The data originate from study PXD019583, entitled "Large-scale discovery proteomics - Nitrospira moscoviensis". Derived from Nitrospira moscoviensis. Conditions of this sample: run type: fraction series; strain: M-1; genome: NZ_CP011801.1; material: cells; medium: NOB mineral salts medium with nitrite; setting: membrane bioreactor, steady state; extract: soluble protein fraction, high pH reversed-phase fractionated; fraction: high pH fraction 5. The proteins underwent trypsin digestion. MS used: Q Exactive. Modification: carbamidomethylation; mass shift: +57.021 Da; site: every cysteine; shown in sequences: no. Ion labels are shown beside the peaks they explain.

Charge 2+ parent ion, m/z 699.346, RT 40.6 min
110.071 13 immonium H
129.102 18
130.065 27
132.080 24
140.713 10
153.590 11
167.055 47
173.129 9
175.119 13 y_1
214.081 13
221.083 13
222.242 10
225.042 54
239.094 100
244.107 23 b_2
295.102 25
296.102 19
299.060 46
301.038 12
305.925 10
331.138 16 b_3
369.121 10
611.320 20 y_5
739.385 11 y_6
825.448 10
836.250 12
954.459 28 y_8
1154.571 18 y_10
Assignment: GWSINTQGHLER
P(correct): 99%
Mods: none
Molecular formula: C60H92N20O19
Backbone bonds with an ion: 6 of 11
Taxon: Nitrospira moscoviensis
Residues the ladder does not order: G1-W2, N5-T6, G8-E11